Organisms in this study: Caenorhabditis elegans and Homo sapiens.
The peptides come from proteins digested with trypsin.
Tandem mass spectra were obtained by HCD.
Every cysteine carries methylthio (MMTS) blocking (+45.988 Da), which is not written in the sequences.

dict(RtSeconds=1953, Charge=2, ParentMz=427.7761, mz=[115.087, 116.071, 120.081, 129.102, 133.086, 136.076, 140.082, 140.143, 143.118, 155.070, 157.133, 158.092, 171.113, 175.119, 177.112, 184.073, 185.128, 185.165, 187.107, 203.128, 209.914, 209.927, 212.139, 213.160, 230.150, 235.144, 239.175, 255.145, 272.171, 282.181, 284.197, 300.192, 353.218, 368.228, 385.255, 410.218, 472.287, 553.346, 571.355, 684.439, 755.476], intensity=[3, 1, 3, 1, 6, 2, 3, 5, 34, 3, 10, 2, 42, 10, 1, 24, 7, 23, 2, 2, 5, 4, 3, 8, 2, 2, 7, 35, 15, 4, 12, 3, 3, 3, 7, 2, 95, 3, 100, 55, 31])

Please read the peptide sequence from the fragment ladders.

A precursor at m/z 427.7761 with charge 2+ means a neutral mass of 853.538 Da.

y series, reading in from the C-terminus, initial value water plus a proton (19.018):
y1 175.119: +156.101 = R
y2 272.171: +97.052 = P
y3 385.255: +113.084 = L/I
y4 472.287: +87.032 = S
y5 571.355: +99.068 = V
The last y ion falls 283.19 short of MH+, which corresponds to a gap (residues unknown)

b series from the N-terminal end, starting value H+ (1.007):
b2 185.128: +184.121 = a gap that could be A + L/I
b3 284.197: +99.069 = V

Putting the steps together: <184.121>VVSLPR. This is not a full sequence. Mass does not tell L from I, so L stands for either.

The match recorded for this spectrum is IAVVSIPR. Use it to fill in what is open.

184.121 = IA (calculated 184.121)
Total: 853.539 Da calculated, 853.538 Da from the precursor.

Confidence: 0.99
Peak annotations:
y1+: 175.119
y2+: 272.171
y3+: 385.255
y4+: 472.287
y5+: 571.355
b2+: 185.128
b3+: 284.197
y1-NH3+: 158.092
y2-NH3+: 255.145
y3-NH3+: 368.228
y5-H2O+: 553.346
a2+: 157.133
internal AV-CO: 143.118
internal AV: 171.113
internal VS: 187.107
internal VSI-H2O: 282.181
internal VSI: 300.192